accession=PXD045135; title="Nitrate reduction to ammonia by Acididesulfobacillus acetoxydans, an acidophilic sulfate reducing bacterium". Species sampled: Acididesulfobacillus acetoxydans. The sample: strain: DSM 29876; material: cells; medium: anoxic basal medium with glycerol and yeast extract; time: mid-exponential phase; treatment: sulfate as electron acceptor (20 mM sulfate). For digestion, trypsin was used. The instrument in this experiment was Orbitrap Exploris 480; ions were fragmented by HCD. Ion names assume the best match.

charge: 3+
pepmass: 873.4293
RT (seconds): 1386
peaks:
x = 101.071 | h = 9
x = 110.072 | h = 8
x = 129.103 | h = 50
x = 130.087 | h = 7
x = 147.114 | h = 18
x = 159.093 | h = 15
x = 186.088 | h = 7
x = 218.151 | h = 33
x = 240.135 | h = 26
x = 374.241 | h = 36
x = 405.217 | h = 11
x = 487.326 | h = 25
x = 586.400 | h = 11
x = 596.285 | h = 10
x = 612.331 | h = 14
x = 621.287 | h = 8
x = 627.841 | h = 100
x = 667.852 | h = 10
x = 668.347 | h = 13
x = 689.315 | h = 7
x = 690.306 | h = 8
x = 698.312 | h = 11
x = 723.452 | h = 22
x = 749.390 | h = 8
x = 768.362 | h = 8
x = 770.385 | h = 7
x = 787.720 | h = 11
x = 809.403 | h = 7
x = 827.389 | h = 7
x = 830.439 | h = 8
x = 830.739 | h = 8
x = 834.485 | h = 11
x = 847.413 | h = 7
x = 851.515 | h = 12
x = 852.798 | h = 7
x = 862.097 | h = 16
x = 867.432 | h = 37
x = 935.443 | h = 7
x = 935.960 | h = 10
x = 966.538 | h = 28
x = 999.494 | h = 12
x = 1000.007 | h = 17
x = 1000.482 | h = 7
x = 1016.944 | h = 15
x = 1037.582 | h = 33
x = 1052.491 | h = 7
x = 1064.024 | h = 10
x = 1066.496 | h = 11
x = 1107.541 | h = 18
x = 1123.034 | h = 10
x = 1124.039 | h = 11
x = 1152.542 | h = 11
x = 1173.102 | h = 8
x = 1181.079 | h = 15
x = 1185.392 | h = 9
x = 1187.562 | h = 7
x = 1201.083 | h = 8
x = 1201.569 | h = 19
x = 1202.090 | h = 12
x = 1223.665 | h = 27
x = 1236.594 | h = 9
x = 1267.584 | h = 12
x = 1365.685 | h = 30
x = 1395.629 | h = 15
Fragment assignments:
| m/z | ion |
|---|---|
| 129.103 | y1-H2O |
| 867.432 | precursor-H2O^3 |
| 374.241 | y4 |
| 218.151 | y2 |
| 1037.582 | y10 |
| 966.538 | y9 |
| 1223.665 | y11 |
| 240.135 | b2-H2O |
| 487.326 | y5 |
| 723.452 | y7 |
| 147.114 | y1 |
| 1107.541 | y20^2 |
| 1395.629 | b12 |
| 159.093 | imm W |
| 1016.944 | b17^2 |
| 1181.079 | y21^2 |
| 612.331 | y11^2 |
| 999.494 | y18^2 |
| 1267.584 | b11 |
| 851.515 | y8 |
| 834.485 | y8-NH3 |
| 586.400 | y6 |
| 698.312 | b12^2 |
| 405.217 | b3 |
| 787.720 | y21^3 |
| 1066.496 | b18^2 |
| 667.852 | y12-NH3^2 |
| 1064.024 | y19^2 |
| 1123.034 | b19^2 |
| 101.071 | imm Q |
| 1236.594 | b22^2 |
| 1201.083 | b21^2 |
| 749.390 | b6 |
| 621.287 | b5 |
| 110.072 | imm H |
| 770.385 | y14^2 |
| 689.315 | b12-H2O^2 |
| 130.087 | y1-NH3 |
| 935.443 | y17^2 |
Peptide: EKFSEKNESGMQWADQHVIGVAK
Reliability: near certain, 99%
Elemental formula: C114H176N32O37S | Calculated monoisotopic mass: 2617.2595 Da | Matched intensity: 64% | Bonds covered: 17 of 22 | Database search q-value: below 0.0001 | Taxon: Acididesulfobacillus acetoxydans | Measured neutral mass: 2617.266 Da